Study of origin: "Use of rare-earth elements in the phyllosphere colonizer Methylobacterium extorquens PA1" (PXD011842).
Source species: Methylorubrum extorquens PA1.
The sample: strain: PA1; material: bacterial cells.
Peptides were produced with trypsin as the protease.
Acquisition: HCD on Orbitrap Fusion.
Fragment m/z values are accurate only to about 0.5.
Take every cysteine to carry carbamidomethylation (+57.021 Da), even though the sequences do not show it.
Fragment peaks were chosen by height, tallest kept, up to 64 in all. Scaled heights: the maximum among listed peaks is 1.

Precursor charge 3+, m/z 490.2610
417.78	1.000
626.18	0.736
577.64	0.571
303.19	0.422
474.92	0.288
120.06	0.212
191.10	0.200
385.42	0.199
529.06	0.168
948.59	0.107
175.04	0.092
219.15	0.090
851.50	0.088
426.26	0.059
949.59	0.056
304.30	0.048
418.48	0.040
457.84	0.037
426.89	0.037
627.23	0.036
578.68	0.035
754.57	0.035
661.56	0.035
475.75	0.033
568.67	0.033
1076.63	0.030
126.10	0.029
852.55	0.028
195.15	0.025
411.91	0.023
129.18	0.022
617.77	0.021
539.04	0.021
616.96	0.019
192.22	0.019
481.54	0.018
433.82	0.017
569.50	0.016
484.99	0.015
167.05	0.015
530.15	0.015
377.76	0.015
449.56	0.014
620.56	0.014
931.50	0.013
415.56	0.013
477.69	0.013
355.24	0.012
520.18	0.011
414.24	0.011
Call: FAPPPRGQEADKR (99%)
Monoisotopic mass: 1467.7583 Da
Error: +2.0 ppm
Intensity explained: 57%
Cleavages seen: 7 of 12
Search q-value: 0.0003
Order taken from the database: P5-Q8, E9-D11
Ion assignments:
175.04 → y1+
303.19 → y2+
529.06 → y9++
577.64 → y10++
385.42 → y10+++
626.18 → y11++
661.56 → y12++
219.15 → b2+
851.50 → b8+
426.26 → b8++
191.10 → a2+
120.06 → F immonium
852.55 → b8+ isotope